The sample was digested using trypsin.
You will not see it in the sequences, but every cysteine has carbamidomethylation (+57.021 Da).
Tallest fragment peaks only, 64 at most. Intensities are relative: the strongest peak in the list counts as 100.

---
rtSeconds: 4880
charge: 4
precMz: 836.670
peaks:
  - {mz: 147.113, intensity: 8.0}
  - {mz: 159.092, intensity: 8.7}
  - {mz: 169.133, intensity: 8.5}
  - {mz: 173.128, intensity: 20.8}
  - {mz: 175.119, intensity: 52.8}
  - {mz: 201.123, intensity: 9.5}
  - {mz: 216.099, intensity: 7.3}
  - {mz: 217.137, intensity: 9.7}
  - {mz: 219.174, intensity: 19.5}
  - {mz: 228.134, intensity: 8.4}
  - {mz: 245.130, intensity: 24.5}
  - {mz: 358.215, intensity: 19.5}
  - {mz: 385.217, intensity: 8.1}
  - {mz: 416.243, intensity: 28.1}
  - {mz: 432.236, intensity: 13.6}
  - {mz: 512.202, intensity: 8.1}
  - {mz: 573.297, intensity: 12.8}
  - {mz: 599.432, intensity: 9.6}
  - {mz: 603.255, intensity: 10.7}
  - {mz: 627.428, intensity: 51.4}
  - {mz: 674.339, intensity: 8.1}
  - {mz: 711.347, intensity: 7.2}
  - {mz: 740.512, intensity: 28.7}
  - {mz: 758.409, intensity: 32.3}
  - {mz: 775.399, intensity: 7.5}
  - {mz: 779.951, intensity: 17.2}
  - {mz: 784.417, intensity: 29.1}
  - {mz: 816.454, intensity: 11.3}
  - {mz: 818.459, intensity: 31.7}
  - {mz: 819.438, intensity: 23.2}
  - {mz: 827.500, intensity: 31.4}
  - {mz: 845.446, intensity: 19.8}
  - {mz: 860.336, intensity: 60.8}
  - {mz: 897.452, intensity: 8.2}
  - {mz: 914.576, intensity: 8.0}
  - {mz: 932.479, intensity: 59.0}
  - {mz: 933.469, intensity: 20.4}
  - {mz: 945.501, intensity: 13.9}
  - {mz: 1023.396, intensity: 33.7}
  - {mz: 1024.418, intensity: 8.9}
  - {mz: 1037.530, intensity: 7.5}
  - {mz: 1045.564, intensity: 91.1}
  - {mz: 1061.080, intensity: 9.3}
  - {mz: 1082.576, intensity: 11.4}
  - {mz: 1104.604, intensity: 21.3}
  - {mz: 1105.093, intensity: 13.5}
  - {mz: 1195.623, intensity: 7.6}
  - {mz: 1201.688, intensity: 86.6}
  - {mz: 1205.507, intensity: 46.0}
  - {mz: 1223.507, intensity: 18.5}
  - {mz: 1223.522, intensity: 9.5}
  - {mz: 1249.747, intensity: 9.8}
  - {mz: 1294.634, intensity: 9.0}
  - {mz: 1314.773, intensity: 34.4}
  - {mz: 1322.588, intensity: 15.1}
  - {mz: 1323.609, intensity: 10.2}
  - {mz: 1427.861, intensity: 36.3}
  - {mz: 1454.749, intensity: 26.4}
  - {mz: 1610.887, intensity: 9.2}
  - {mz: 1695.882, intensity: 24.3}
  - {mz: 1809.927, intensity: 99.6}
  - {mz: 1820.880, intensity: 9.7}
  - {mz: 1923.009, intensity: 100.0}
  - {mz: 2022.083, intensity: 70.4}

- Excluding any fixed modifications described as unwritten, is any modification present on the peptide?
  Yes, report methylation on K22.

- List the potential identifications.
  1. RMPCAEDYLSVVLNQLCVLHEK(+14.02)TPVSDR, 0.90

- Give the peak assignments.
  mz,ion
173.128,int LS-CO
175.119,y1+
201.123,int LS
228.134,int LN
432.236,y11+++
512.202,b8++
573.297,y5+
603.255,b10-H2O++
674.339,y6+
775.399,y13-H2O++
784.417,y13++
816.454,y7+
860.336,b7+
945.501,y8+
1023.396,b8+
1061.080,y18++
1082.576,y9+
1104.604,y19++
1195.623,y10+
1205.507,b10-H2O+
1223.522,b10+
1322.588,b11+
1454.749,y12+
1695.882,y14+
1809.927,y15+
1923.009,y16+
2022.083,y17+

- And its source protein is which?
  Albumin (ALB, P02768), residues 469 to 496.